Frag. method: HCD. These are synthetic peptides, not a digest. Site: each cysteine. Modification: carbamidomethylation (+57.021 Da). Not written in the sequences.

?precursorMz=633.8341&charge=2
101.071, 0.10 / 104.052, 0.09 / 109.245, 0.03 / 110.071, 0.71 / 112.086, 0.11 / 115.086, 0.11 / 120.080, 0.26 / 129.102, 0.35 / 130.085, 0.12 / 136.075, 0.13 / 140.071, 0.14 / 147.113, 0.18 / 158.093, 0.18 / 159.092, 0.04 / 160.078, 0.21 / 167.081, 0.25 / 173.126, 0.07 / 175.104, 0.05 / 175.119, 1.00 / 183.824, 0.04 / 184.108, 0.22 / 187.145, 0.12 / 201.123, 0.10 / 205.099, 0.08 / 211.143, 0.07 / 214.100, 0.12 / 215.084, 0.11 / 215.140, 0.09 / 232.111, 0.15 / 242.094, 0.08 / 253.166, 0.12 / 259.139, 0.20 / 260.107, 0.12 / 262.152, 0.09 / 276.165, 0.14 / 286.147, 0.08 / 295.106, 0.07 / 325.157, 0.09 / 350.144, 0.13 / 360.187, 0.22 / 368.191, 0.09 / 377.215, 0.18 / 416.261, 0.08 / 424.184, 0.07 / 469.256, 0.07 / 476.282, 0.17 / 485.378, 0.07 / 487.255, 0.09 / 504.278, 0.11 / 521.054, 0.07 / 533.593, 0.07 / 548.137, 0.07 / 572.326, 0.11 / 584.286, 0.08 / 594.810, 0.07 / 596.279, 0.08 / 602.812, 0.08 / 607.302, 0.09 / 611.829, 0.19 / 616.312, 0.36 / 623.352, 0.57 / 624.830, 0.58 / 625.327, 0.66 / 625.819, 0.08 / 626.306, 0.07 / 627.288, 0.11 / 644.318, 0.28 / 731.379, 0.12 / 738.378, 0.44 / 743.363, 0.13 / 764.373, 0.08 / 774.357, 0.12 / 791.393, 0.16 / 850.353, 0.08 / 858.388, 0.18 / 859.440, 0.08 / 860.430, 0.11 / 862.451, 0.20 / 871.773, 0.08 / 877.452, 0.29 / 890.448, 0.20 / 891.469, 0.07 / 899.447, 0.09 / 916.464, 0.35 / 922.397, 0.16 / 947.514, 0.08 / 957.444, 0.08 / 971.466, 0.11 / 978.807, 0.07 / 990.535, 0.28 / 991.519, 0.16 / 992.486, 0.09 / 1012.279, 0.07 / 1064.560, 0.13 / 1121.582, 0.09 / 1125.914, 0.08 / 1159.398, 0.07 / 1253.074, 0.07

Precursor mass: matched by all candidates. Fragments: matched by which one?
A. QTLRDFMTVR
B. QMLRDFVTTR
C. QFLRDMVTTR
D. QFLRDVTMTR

Final answer: B, QMLRDFVTTR. Ion types: b and y; matched: 1 for A, 12 for B, 7 for C and 3 for D.

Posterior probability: 99%
Matched peaks:
m/z 175.12: y1
m/z 276.17: y2
m/z 377.22: y3
m/z 476.28: y4
m/z 623.35: y5
m/z 738.38: y6
m/z 504.28: y8(2+)
m/z 260.11: b2
m/z 644.32: b5
m/z 791.39: b6
m/z 890.45: b7
m/z 991.52: b8
m/z 158.09: y1-NH3
m/z 259.14: y2-NH3
m/z 360.19: y3-NH3
m/z 877.45: y7-NH3
m/z 990.54: y8-NH3
m/z 1121.58: y9-NH3
m/z 242.09: b2-H2O
m/z 626.31: b5-H2O
m/z 627.29: b5-NH3
m/z 774.36: b6-NH3
m/z 487.26: b8-H2O(2+)
m/z 101.07: a1
m/z 232.11: a2
m/z 624.83: prec-H2O(2+)
m/z 625.33: prec-NH3(2+)
m/z 201.12: int. VT
m/z 104.05: imm(M)
m/z 112.09: imm(R-NH3)
m/z 120.08: imm(F)